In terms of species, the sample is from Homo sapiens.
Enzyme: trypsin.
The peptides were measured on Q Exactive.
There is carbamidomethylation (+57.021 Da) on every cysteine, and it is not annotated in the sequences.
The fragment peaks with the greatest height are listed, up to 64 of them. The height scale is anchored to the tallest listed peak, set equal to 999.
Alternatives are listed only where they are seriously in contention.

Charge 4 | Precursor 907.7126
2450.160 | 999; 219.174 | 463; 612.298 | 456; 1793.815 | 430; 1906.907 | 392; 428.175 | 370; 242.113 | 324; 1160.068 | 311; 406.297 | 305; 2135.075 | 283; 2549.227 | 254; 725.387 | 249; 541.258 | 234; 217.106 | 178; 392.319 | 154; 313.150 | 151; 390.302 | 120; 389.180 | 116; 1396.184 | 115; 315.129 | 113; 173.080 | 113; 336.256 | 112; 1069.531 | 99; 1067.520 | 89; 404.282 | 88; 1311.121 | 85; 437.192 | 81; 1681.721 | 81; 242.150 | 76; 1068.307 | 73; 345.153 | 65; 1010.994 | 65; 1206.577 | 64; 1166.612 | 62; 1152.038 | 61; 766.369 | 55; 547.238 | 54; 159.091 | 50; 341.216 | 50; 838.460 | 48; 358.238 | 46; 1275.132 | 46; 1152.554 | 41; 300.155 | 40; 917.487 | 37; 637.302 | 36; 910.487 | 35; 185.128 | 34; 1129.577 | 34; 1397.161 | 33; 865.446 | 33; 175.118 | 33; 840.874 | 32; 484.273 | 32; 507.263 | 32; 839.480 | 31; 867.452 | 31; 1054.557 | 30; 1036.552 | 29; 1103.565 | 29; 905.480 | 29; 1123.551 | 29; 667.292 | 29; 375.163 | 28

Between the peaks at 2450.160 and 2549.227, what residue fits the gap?
The peaks are 99.067 apart, matching valine (V) with residue mass 99.068.

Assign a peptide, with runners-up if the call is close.
1. (ac)-AQADIALIGLAVMGQNLILNMNDHGFVVCAFNR, 99%

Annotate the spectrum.
| m/z | ion |
|---|---|
| 175.118 | y1 +R |
| 507.263 | y4 +AFN |
| 667.292 | y5 +C |
| 766.369 | y6 +V |
| 865.446 | y7 +V |
| 1069.531 | y9 +GF |
| 1206.577 | y10 +H |
| 840.874 | y14^2+ |
| 1793.815 | y15 +L |
| 1906.907 | y16 +I |
| 1067.520 | y18^2+ +NL |
| 1160.068 | y20^2+ +GQ |
| 2450.160 | y21 +M |
| 2549.227 | y22 +V |
| 1275.132 | y22^2+ |
| 1129.577 | y31^3+ |
| 242.113 | b2 +(ac)-AQ |
| 313.150 | b3 +A |
| 428.175 | b4 +D |
| 541.258 | b5 +I |
| 612.298 | b6 +A |
| 725.387 | b7 +L |
| 838.460 | b8 +I |
| 185.128 | IA internal |
| 242.150 | GLA internal |
| 300.155 | ADI internal |
| 315.129 | QAD internal |
| 341.216 | NLI internal |